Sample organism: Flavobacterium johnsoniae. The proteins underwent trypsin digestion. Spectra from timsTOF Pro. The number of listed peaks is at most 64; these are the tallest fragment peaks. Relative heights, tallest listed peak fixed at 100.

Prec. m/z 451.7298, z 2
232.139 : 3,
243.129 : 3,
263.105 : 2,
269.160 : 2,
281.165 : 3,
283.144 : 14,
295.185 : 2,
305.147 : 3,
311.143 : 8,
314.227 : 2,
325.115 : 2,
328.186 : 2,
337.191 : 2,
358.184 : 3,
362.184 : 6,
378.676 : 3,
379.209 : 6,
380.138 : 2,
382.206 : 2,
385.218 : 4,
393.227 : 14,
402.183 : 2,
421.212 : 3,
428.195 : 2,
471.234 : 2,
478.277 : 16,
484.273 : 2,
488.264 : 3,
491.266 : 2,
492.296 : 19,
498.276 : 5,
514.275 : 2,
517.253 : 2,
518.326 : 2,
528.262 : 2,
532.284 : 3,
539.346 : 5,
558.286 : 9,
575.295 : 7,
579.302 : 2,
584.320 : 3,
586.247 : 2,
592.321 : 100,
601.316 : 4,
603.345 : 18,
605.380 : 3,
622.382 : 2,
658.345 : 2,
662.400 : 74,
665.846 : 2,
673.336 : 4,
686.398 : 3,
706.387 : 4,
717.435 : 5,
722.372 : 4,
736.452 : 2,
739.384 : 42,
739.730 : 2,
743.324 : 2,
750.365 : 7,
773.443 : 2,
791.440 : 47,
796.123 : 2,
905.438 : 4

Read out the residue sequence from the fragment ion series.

Converting the precursor at m/z 451.7298 (2+) to neutral mass gives 901.445 Da.

y ions: C-terminus first, starting mass water plus a proton (19.018):
y2 232.139: +213.121 = perhaps G + R, or N + V (order unknown)
y3 379.209: +147.070 = F
y4 478.277: +99.068 = V
y5 592.321: +114.044 = N
y6 739.384: +147.063 = F
From the final y ion to the whole peptide (MH+): 163.07 = Y

That gives YFNVF<gap 213.121>; these steps do not settle the rest.

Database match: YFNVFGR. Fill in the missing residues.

- GR: calculated 213.123, observed 213.121
Its calculated mass is 901.445 Da, and the precursor gives 901.445.

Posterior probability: 0.99
Ions assigned: 232.139 -> y2, 283.144 -> a2, 311.143 -> b2, 362.184 -> y3-NH3, 379.209 -> y3, 478.277 -> y4, 575.295 -> y5-NH3, 592.321 -> y5, 722.372 -> y6-NH3, 739.384 -> y6